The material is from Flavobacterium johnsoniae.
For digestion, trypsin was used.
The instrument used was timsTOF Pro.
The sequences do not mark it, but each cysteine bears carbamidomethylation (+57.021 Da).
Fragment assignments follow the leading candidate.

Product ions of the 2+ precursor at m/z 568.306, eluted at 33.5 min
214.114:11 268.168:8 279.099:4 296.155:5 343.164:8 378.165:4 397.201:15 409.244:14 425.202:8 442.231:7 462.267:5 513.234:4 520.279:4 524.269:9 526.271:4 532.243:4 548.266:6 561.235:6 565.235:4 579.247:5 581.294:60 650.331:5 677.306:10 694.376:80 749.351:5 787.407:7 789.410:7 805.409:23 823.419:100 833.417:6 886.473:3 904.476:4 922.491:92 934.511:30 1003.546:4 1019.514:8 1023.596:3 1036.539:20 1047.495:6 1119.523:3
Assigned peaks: 279.10 [internal DY], 343.16 [internal NVE], 378.17 [internal DYV], 409.24 [y3], 425.20 [b4-NH3], 442.23 [b4], 524.27 [y4], 581.29 [y5], 694.38 [y6], 805.41 [y7-H2O], 823.42 [y7], 904.48 [y8-H2O], 922.49 [y8], 1019.51 [y9-NH3], 1036.54 [y9]
Putative peptide: VNVELGDYVK (99%)
Modified residues: none
Chemical formula: C51H82N12O17
Theoretical neutral mass: 1134.5921 Da
Bond coverage: 7 of 9
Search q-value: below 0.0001
Observed mass: 1134.597 Da